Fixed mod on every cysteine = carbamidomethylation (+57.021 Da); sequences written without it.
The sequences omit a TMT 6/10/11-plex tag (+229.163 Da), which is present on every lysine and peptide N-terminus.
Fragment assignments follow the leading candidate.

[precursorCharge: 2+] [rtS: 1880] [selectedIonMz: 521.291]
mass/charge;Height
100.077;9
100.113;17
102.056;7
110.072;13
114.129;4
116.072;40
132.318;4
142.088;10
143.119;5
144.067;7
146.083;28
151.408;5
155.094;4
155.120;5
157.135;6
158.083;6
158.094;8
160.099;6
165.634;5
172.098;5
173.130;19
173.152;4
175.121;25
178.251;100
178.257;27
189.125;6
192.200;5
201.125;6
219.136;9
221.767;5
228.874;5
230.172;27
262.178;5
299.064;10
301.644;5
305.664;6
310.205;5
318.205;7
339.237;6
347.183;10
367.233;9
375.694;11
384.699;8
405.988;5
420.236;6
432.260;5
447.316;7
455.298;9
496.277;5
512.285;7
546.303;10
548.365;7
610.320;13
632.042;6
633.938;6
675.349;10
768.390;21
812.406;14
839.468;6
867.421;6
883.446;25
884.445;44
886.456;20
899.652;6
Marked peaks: 230.172 tag ion, 175.121 y1, 768.390 b5, 610.320 b3, 110.072 immonium H, 375.694 b5-H2O^2, 347.183 b4-H2O^2, 675.349 y6, 546.303 y5, 367.233 b1, 384.699 b5^2, 158.094 y1-NH3, 512.285 precursor-H2O^2, 102.056 immonium E, 339.237 a1, 496.277 b2, 432.260 y4
Putative IDs: {"HENTGVR": "high"}
Calculated mass: 1040.5566 Da | Matched intensity: 26% | Bonds covered: 5 of 6 | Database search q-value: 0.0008 | Source protein: 4Fe-4S ferredoxin iron-sulfur binding domain protein (Dhaf_1976, B8FRA1) | Protein positions: 77-83 | Organism: Desulfitobacterium hafniense | Order not fixed by the main ion series: T4-G5

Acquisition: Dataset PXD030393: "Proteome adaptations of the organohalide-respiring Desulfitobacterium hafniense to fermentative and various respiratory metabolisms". The sample is from Desulfitobacterium hafniense DCB-2. Conditions of this sample: strain: DCB-2; material: cells; extract: OFF-Gel peptide fraction; fraction: 09. Cleaved with trypsin. Mass spectrometer Orbitrap Fusion Lumos, fragmentation HCD.